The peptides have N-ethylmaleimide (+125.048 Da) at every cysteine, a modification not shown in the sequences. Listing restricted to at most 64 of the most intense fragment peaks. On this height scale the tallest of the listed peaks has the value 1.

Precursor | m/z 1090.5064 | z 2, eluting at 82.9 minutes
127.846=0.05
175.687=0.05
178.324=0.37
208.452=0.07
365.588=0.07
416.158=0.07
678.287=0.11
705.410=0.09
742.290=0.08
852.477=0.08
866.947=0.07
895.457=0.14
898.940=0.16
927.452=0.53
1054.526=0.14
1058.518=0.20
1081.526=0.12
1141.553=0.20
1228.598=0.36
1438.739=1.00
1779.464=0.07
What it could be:
- YYGPNM[Oxidation]PISSSDFFGNVLR, 0.90
Modified residues: oxidation on M6
Chemical formula: C99H142N24O30S
Calculated mass: 2179.0044 Da
Precursor mass error: -2.8 ppm
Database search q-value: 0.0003
Measured neutral mass: 2178.998 Da
Fragment ions: 705.410 [y6]; 852.477 [y7]; 1228.598 [y11]; 1438.739 [y13]; 898.940 [y16^2+]; 927.452 [y17^2+]; 742.290 [b6]; 866.947 [y16-64^2+]; 895.457 [y17-64^2+]; 678.287 [b6-64]; 1058.518 [p-64^2+]

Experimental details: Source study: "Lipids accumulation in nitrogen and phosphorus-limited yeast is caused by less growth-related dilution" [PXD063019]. Species listed for the study: Yarrowia lipolytica and Rhodotorula toruloides. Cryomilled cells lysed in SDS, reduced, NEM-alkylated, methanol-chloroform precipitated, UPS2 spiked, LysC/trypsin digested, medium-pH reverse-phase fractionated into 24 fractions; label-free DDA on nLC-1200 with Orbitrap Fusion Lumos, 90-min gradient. Recorded for this sample: strain: IFO0880; material: cells; method: label-free data-dependent acquisition, Orbitrap Fusion Lumos. The digesting enzyme was trypsin. Fragmentation method: HCD.